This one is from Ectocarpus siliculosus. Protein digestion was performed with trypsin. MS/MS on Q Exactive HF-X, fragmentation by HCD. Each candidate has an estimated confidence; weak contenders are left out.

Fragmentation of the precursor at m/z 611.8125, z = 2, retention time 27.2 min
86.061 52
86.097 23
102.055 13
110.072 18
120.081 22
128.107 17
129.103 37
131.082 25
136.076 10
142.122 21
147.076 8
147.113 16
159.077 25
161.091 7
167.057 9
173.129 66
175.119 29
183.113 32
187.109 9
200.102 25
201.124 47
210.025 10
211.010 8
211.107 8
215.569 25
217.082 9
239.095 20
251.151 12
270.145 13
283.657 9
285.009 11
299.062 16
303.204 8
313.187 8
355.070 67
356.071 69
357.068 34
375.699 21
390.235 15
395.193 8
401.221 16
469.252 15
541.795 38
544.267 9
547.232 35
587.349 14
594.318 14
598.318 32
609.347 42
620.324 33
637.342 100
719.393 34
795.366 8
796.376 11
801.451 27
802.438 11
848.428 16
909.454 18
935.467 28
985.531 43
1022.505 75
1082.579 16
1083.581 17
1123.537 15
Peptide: VTSSEVTESGVK
Estimated probability: 99%
Competing matches: nothing close
Modified residues: none
Calculated monoisotopic mass: 1221.6089 Da
Mass error: +1.3 ppm
Backbone bonds with an ion: 9 of 11
Neutral mass: 1221.610 Da
Residues the ladder does not order: T7-E8, G10-V11
Annotation:
86.061 52 none
86.097 23 none
102.055 13 imm. E
110.072 18 none
120.081 22 none
128.107 17 none
129.103 37 y1-H2O
131.082 25 none
136.076 10 none
142.122 21 none
147.076 8 none
147.113 16 y1
159.077 25 none
161.091 7 none
167.057 9 none
173.129 66 a2
175.119 29 none
183.113 32 b2-H2O
187.109 9 none
200.102 25 none
201.124 47 b2
210.025 10 none
211.010 8 none
211.107 8 none
215.569 25 none
217.082 9 none
239.095 20 none
251.151 12 none
270.145 13 b3-H2O
283.657 9 none
285.009 11 none
299.062 16 none
303.204 8 y3
313.187 8 none
355.070 67 none
356.071 69 none
357.068 34 none
375.699 21 none
390.235 15 y4
395.193 8 none
401.221 16 none
469.252 15 none
541.795 38 none
544.267 9 none
547.232 35 none
587.349 14 none
594.318 14 none
598.318 32 none
609.347 42 none
620.324 33 y6
637.342 100 none
719.393 34 y7
795.366 8 none
796.376 11 none
801.451 27 none
802.438 11 none
848.428 16 y8
909.454 18 none
935.467 28 y9
985.531 43 none
1022.505 75 y10
1082.579 16 none
1083.581 17 none
1123.537 15 y11